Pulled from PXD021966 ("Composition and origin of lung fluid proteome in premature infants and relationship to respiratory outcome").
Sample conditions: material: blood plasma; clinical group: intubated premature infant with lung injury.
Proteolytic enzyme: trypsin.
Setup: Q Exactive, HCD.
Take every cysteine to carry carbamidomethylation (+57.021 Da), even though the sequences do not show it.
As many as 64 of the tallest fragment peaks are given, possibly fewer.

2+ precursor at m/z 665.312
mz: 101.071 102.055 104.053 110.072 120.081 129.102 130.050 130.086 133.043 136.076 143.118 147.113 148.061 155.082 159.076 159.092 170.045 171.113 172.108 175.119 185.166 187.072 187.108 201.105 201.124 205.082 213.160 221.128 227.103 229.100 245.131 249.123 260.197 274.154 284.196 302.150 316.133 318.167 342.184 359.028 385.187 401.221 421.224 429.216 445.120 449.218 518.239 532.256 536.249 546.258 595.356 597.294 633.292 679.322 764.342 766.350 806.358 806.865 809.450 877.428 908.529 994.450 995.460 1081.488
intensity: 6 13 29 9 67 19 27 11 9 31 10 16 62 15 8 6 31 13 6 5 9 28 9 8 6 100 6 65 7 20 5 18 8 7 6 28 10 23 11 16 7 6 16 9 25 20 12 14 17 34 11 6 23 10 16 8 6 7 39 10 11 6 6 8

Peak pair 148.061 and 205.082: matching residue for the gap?
For a gap of 57.021, the match is glycine (G), with residue mass 57.021.

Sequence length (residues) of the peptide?
Residues: 12.

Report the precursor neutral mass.
Computed: 1328.609 Da. Method: (m/z − 1.00728) × 2.

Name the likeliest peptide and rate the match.
TFPGFFSPMLGE (99%)

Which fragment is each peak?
[(102.06, "imm(E)"), (104.05, "imm(M)"), (120.08, "imm(F)"), (130.05, "y1-H2O"), (143.12, "int. LG-CO"), (148.06, "y1"), (155.08, "int. PG"), (171.11, "int. LG"), (187.07, "y2-H2O"), (201.11, "int. PM-CO"), (205.08, "y2"), (221.13, "a2"), (229.10, "int. PM"), (245.13, "int. FP"), (249.12, "b2"), (302.15, "int. FPG"), (316.13, "int. SPM"), (318.17, "y3"), (342.18, "int. PML"), (385.19, "b4-H2O"), (429.22, "int. SPML"), (449.22, "int. FPGF"), (532.26, "b5-H2O"), (536.25, "int. PGFFS"), (546.26, "y5"), (633.29, "y6"), (679.32, "b6-H2O"), (766.35, "b7-H2O"), (994.45, "b9-H2O"), (995.46, "b9-H2O isotope")]

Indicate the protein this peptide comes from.
Fibrinogen alpha chain (FGA, P02671), residues 528 to 539.

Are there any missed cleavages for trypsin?
The peptide contains none.